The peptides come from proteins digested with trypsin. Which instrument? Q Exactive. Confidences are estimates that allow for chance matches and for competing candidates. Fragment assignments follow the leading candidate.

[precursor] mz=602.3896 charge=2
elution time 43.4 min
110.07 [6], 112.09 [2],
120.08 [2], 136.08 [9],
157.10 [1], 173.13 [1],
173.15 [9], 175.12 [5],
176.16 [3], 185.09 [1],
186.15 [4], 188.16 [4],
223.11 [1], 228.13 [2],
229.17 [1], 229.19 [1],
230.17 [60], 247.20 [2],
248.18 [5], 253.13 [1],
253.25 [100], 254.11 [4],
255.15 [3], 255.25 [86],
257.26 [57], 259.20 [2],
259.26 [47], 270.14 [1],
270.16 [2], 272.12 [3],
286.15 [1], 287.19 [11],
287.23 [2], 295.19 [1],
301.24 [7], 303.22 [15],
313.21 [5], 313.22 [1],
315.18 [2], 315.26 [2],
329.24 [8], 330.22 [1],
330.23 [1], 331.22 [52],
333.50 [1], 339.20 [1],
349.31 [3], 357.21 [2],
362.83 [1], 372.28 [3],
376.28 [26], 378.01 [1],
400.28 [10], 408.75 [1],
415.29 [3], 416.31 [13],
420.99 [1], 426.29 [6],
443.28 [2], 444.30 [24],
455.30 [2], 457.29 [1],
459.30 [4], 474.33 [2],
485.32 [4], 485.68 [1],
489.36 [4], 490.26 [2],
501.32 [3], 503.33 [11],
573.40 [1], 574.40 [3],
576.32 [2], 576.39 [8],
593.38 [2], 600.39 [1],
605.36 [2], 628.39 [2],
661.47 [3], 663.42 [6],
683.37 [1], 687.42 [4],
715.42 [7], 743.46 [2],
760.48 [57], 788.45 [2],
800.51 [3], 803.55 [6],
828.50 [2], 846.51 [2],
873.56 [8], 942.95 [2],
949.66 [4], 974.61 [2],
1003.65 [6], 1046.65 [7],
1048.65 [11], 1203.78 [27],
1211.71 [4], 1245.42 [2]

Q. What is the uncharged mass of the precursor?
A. Using (m/z − 1.00728) × 2, the mass is 1202.765 Da.

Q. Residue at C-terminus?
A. That is lysine (K).

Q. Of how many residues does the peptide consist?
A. The peptide has 7 residues.

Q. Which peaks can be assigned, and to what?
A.
376.28  y1 +K(tmt)
489.36  y2 +I
576.39  y3 +S
663.42  y4 +S
760.48  y5 +P
873.56  y6 +I
331.22  b1 +(tmt)-T
444.30  b2 +I
628.39  b4 +PS
715.42  b5 +S
828.50  b6 +I
426.29  b2-H2O
303.22  a1
416.31  a2
600.39  a4
687.42  a5
800.51  a6
593.38  precursor-H2O^2
254.11  internal-PSS-H2O
272.12  internal-PSS
230.17  cleaved tag

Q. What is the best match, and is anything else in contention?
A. (tmt)-TIPSSIK(tmt) - 90%